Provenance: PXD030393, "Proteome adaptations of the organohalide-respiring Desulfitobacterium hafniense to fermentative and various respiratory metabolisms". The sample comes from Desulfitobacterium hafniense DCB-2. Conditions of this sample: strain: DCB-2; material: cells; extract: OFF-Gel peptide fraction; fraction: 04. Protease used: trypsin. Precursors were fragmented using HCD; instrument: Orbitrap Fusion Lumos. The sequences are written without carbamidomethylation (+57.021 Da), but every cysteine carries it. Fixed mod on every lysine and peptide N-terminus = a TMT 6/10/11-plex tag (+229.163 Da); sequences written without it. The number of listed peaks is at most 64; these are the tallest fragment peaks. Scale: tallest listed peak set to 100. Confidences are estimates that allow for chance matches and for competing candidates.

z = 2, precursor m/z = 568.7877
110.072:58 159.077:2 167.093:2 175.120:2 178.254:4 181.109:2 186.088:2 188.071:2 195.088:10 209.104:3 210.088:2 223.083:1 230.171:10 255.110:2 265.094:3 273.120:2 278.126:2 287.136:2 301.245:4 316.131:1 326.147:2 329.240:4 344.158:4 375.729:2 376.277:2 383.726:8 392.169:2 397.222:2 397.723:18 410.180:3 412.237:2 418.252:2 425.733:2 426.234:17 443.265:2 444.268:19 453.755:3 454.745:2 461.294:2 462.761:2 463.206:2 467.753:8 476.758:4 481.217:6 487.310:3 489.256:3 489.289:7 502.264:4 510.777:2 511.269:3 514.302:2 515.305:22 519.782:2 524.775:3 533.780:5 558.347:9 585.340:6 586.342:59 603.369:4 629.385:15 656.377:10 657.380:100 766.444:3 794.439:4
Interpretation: STAPAM[Oxidation]QW (prob. 0.65)
Measured neutral mass: 1135.561 Da
Peaks accounted for: {"230.171": "tag ion", "316.131": "y2-NH3", "418.252": "b2", "461.294": "a3", "489.289": "b3", "558.347": "a4", "586.342": "b4", "629.385": "a5", "657.380": "b5"}